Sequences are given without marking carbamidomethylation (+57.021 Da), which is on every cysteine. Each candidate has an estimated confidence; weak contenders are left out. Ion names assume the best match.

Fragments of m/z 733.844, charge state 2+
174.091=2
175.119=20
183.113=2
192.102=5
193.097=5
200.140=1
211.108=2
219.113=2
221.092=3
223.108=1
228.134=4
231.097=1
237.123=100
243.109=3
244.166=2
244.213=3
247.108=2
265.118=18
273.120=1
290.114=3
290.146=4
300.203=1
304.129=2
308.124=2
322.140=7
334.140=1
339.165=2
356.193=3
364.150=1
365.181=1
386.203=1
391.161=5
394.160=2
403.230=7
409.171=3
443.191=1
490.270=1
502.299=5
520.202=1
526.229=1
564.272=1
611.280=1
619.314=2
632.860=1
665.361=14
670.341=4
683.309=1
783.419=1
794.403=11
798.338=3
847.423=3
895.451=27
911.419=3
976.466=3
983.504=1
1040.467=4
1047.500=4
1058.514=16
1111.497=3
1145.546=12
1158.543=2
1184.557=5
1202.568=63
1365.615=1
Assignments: y1 +R at 175.119, y2 +D at 290.146, y3 +I at 403.230, y4 +V at 502.299, y5 +Y at 665.361, y6 +E at 794.403, y7 +T at 895.451, y8 +Y at 1058.514, y9 +S at 1145.546, y10 +G at 1202.568, b2 +TY at 265.118, b3 +G at 322.140, b4 +S at 409.171, y2-NH3 at 273.120, y3-NH3 at 386.203, y9-H2O²⁺ at 564.272, y10-H2O at 1184.557, b2-H2O at 247.108, b3-H2O at 304.129, b4-H2O at 391.161, a2 at 237.123, int YG-CO at 193.097, int YG at 221.092, int TE at 231.097, int YGS-H2O at 290.114, int YGS at 308.124, int YTE at 394.160
Best match: TYGSYTEYVIDR
Match probability: 0.99
Modified residues: none
Formula: C66H95N15O23
Monoisotopic mass: 1465.6725 Da
Matched intensity: 81%
Protein match: ethanolamine kinase (EHI_152340, C4LSS1)
Position in protein: 116-127
Organism: Entamoeba histolytica
Neutral mass: 1465.673 Da

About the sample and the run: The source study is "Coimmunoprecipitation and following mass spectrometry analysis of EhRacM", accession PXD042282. Sample source (organism): Entamoeba histolytica HM-1:IMSS. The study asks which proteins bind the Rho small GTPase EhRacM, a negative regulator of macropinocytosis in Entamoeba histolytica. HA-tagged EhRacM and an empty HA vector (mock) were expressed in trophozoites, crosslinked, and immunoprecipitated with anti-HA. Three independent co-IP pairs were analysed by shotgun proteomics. Sample details: strain: HM-1:IMSS; material: trophozoites; genotype: HA-EhRacM overexpression; treatment: DSP crosslinking; medium: BIS medium; extract: anti-HA co-immunoprecipitation eluate. The digest was prepared with trypsin. Data were collected on Orbitrap Fusion Lumos.